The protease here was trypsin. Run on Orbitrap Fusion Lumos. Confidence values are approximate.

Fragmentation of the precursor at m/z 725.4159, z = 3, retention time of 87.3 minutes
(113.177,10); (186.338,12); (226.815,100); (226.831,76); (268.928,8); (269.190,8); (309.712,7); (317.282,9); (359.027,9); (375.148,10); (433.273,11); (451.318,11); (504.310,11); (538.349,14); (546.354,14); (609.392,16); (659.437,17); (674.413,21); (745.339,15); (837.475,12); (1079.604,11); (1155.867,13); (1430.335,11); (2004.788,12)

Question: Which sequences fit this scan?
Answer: {"[TMTpro]-QAVAYLEPFIEASK[TMTpro]": "99%"}

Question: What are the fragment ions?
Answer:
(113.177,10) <unknown>; (186.338,12) <unknown>; (226.815,100) <unknown>; (226.831,76) <unknown>; (268.928,8) <unknown>; (269.190,8) <unknown>; (309.712,7) <unknown>; (317.282,9) <unknown>; (359.027,9) <unknown>; (375.148,10) <unknown>; (433.273,11) <b1>; (451.318,11) <y1>; (504.310,11) <b2>; (538.349,14) <y2>; (546.354,14) <unknown>; (609.392,16) <y3>; (659.437,17) <unknown>; (674.413,21) <b4>; (745.339,15) <unknown>; (837.475,12) <b5>; (1079.604,11) <b7>; (1155.867,13) <unknown>; (1430.335,11) <unknown>; (2004.788,12) <unknown>

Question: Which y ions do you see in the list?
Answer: y1, y2 and y3.